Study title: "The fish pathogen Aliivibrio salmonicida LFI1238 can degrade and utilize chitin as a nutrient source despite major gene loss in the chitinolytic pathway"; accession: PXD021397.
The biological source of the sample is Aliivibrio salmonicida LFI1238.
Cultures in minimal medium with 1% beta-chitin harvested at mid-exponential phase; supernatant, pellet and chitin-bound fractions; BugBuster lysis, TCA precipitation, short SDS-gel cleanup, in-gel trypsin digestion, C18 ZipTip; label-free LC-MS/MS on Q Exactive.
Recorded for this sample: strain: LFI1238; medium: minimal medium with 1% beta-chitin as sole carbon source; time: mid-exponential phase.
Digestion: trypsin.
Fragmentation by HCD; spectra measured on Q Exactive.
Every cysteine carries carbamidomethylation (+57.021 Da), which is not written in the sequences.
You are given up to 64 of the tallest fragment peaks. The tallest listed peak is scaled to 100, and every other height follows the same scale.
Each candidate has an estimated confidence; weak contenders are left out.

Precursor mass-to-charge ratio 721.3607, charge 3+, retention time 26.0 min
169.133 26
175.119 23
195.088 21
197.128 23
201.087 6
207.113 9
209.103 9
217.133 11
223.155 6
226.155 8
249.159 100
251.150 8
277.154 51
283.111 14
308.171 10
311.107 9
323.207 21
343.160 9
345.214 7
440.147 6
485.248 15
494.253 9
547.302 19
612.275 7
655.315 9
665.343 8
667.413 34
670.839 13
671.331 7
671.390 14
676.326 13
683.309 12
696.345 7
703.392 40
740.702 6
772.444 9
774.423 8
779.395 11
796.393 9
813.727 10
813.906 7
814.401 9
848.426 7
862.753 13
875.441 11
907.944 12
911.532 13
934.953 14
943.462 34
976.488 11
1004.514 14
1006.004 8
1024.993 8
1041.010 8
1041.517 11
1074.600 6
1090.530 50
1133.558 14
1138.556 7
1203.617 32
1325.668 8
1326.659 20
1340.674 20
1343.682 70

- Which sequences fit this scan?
  1. IYASTTNAHINTGDGVGMAIR (secure)

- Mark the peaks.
  175.12  y1
209.10  int. AH
223.16  int. HI-CO
249.16  a2
251.15  int. HI
277.15  b2
547.30  y5
670.84  y13++
703.39  y7
813.91  y16++
814.40  y16++ 13C
875.44  y9
907.94  y18++
934.95  y19-NH3++
943.46  y19++
976.49  y10
1024.99  y20++
1090.53  y11
1203.62  y12
1340.67  y13

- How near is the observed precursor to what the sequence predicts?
  The calculated value is m/z 721.3601, and the resulting error is +0.8 ppm.

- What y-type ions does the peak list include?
  y1, y5, y7, y9, y10, y11, y12, y13, y16, y18, y19 and y20.